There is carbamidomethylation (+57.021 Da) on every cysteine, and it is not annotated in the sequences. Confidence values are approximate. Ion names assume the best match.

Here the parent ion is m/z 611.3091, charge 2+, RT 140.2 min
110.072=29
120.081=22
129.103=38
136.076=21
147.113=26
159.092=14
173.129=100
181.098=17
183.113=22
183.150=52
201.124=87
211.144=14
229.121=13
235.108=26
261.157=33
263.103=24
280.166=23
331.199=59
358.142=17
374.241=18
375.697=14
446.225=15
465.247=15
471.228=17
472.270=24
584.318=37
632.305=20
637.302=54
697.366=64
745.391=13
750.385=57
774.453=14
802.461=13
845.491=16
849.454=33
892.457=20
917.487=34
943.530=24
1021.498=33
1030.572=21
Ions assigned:
- y1, 147.113
- y3, 331.199
- y4, 446.225
- y5, 632.305
- y6, 745.391
- y7, 892.457
- y8, 1021.498
- b2, 201.124
- y1-H2O, 129.103
- b2-H2O, 183.113
- a2, 173.129
- immonium F, 120.081
- immonium W, 159.092
Hits: {"TVEFLWDPSK": "99%"}
Mods: none | Theoretical neutral mass: 1220.6077 Da | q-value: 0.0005 | Precursor neutral mass: 1220.604 Da | Termini: one end was not made by the enzyme | Residues whose order the peaks leave open: T1-V2, P8-S9

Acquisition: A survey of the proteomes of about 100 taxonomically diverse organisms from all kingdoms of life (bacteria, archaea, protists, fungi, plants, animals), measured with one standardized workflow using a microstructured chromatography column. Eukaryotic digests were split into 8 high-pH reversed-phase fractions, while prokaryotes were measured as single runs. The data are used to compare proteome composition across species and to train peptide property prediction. Recorded for this sample: organism: Gallus gallus; fraction: high-pH fraction 7. The protease used was trypsin. Recorded with HCD fragmentation (instrument: Q Exactive).